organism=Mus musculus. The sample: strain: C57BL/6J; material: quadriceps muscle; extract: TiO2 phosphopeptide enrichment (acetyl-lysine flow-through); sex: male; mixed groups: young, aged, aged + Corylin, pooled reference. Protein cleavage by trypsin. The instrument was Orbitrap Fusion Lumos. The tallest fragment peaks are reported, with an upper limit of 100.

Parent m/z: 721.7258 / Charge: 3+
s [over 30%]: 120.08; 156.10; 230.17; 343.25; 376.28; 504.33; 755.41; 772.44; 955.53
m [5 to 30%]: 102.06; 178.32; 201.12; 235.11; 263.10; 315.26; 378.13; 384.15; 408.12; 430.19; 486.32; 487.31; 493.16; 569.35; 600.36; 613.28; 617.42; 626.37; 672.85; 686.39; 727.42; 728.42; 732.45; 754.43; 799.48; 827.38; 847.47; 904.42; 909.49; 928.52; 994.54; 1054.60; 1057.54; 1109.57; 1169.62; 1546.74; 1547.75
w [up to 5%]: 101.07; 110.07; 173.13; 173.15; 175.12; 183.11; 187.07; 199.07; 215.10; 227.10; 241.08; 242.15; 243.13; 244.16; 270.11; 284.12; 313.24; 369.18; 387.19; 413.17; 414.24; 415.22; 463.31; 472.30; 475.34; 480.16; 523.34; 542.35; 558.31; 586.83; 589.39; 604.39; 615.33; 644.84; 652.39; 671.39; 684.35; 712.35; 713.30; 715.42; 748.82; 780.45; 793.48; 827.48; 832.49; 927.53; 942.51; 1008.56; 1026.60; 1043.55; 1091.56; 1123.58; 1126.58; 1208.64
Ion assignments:
- 376.28: y1 +K(tmt)
- 504.33: y2 +Q
- 617.42: y3 +I
- 732.45: y4 +D
- 847.47: y5 +D
- 994.54: y6 +F
- 1109.57: y7 +D
- 1208.64: y8 +V
- 343.25: b1 +(tmt)-I
- 569.35: b3 +PE
- 626.37: b4 +G
- 755.41: b5 +E
- 955.53: b6 +K(lac)
- 1054.60: b7 +V
- 1169.62: b8 +D
- 1546.74: b11 +FDD
- 486.32: y2-H2O
- 487.31: y2-NH3
- 244.16: y2-NH3++
- 715.42: y4-NH3
- 1091.56: y7-H2O
- 315.26: a1
- 727.42: a5
- 927.53: a6
- 1026.60: a7
- 187.07: internal-EG
- 215.10: internal-VD
- 227.10: internal-PE
- 235.11: internal-DF-CO
- 242.15: internal-IQ
- 263.10: internal-DF
- 284.12: internal-PEG
- 369.18: internal-GEK(lac)-H2O
- 378.13: internal-DFD
- 387.19: internal-GEK(lac)
- 413.17: internal-PEGE
- 415.22: internal-K(lac)VD
- 493.16: internal-DFDD
- 613.28: internal-PEGEK(lac)
- 712.35: internal-PEGEK(lac)V
- 101.07: imm(Q)
- 102.06: imm(E)
- 120.08: imm(F)
- 230.17: cleaved tag
- 1547.75: b11 isotope
Possible identities:
#1 (tmt)-IPEGEK(lac)VDFDDIQK(tmt)	0.75